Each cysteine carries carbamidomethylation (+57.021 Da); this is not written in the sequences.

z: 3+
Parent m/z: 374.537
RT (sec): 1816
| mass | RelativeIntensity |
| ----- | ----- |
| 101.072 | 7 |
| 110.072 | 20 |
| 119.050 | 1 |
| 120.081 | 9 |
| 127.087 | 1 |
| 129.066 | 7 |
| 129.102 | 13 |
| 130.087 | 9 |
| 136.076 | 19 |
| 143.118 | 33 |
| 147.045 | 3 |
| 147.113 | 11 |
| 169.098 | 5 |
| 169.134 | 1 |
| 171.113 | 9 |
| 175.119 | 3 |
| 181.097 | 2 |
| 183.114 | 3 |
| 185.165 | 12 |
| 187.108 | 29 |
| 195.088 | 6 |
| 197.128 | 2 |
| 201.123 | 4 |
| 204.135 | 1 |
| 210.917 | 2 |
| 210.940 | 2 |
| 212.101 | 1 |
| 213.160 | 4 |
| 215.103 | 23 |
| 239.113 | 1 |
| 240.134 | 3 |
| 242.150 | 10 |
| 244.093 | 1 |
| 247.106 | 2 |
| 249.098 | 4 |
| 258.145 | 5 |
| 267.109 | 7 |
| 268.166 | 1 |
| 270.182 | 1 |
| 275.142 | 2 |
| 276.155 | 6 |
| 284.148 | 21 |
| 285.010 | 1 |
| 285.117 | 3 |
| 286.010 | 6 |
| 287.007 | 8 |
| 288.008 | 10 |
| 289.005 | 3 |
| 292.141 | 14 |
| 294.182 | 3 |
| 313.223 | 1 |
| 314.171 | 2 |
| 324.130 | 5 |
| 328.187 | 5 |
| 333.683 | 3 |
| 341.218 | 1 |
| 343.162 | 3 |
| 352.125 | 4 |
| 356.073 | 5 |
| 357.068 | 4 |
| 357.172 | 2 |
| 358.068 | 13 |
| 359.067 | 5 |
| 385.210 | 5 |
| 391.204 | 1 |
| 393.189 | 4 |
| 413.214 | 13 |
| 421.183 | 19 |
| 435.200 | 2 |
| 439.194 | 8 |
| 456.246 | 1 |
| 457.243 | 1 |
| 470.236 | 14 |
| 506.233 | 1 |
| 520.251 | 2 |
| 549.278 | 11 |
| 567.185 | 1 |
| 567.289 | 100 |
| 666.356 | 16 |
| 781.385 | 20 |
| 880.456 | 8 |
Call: AGIVDVPGHEK - 99%
Calculated mass: 1120.5877 Da | Explained intensity: 76% | Backbone bonds with an ion: 9 of 10 | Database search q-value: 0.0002 | Species: Clostridioides difficile
Peaks accounted for:
* 147.113 = y1
* 276.155 = y2
* 413.214 = y3
* 470.236 = y4
* 567.289 = y5
* 284.148 = y5++
* 666.356 = y6
* 333.683 = y6++
* 781.385 = y7
* 880.456 = y8
* 129.066 = b2
* 242.150 = b3
* 341.218 = b4
* 456.246 = b5
* 129.102 = y1-H2O
* 130.087 = y1-NH3
* 258.145 = y2-H2O
* 549.278 = y5-H2O
* 275.142 = y5-H2O++
* 101.072 = a2
* 313.223 = a4
* 143.118 = int GI-CO
* 169.134 = int VP-CO
* 171.113 = int GI
* 185.165 = int IV-CO
* 187.108 = int VD-CO
* 195.088 = int GH
* 197.128 = int VP
* 213.160 = int IV
* 215.103 = int VD
* 239.113 = int HE-CO
* 249.098 = int HE-H2O
* 267.109 = int HE
* 270.182 = int GIV
* 292.141 = int PGH
* 314.171 = int VDV
* 324.130 = int GHE
* 328.187 = int IVD
* 385.210 = int GIVD
* 421.183 = int PGHE
* 110.072 = immonium H

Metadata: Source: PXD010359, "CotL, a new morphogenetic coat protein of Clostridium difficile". The sample analysed here came from Clostridioides difficile 630. Cleavage enzyme: trypsin. MS2 spectra: HCD, acquired on Q Exactive HF.